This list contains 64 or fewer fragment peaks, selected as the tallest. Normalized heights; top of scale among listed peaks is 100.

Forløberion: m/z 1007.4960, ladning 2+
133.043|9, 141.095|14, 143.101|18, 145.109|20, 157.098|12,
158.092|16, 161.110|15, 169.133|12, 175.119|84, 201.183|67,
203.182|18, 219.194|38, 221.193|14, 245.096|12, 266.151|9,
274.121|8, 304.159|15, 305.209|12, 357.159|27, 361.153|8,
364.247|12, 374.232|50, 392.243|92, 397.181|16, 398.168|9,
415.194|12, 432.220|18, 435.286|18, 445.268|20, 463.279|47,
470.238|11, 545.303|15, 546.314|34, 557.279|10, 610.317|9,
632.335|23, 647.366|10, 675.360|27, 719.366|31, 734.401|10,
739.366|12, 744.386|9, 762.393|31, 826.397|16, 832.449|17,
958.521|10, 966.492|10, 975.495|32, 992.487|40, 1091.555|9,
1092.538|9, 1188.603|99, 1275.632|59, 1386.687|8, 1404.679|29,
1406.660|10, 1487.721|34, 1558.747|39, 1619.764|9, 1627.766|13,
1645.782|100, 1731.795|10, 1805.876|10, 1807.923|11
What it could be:
1. [iTRAQ8plex]-SAM[Oxidation]ESPVC[Carbamidomethyl]LSSIQER (near certain)
PTMs: an iTRAQ 8-plex tag on the N-terminus, oxidation on M3 and carbamidomethylation on C8
Chemical formula: C75[13C]7H140N23[15N]O30S2
Calculated monoisotopic mass: 2012.9814 Da
Mass error: -2.0 ppm
Intensity explained: 61%
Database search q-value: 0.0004
Observed mass: 2012.977 Da
Order taken from the database: none
Labelled peaks:
133.043|9 <C(cam) immonium>, 141.095|14 <?>, 143.101|18 <?>, 145.109|20 <?>, 157.098|12 <?>,
158.092|16 <y1-NH3>, 161.110|15 <?>, 169.133|12 <?>, 175.119|84 <y1>, 201.183|67 <?>,
203.182|18 <?>, 219.194|38 <?>, 221.193|14 <?>, 245.096|12 <?>, 266.151|9 <?>,
274.121|8 <internal C[Carbamidomethyl]L>, 304.159|15 <y2>, 305.209|12 <?>, 357.159|27 <internal PVC[Carbamidomethyl]>, 361.153|8 <internal C[Carbamidomethyl]LS>,
364.247|12 <a1>, 374.232|50 <?>, 392.243|92 <b1>, 397.181|16 <?>, 398.168|9 <?>,
415.194|12 <y3-NH3>, 432.220|18 <y3>, 435.286|18 <a2>, 445.268|20 <b2-H2O>, 463.279|47 <b2>,
470.238|11 <?>, 545.303|15 <y4>, 546.314|34 <?>, 557.279|10 <internal PVC[Carbamidomethyl]LS>, 610.317|9 <b3>,
632.335|23 <y5>, 647.366|10 <?>, 675.360|27 <b4-CH4SO>, 719.366|31 <y6>, 734.401|10 <?>,
739.366|12 <b4>, 744.386|9 <?>, 762.393|31 <b5-CH4SO>, 826.397|16 <b5>, 832.449|17 <y7>,
958.521|10 <?>, 966.492|10 <?>, 975.495|32 <prec-CH4SO(2+)>, 992.487|40 <y8>, 1091.555|9 <y9>,
1092.538|9 <?>, 1188.603|99 <y10>, 1275.632|59 <y11>, 1386.687|8 <y12-H2O>, 1404.679|29 <y12>,
1406.660|10 <?>, 1487.721|34 <y13-CH4SO>, 1558.747|39 <y14-CH4SO>, 1619.764|9 <?>, 1627.766|13 <?>,
1645.782|100 <?>, 1731.795|10 <?>, 1805.876|10 <?>, 1807.923|11 <?>

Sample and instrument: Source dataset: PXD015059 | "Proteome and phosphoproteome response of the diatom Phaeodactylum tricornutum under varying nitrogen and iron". This one is from Phaeodactylum tricornutum. Sample details: material: cells. Proteolysis was carried out with trypsin. Acquired on LTQ Orbitrap Velos.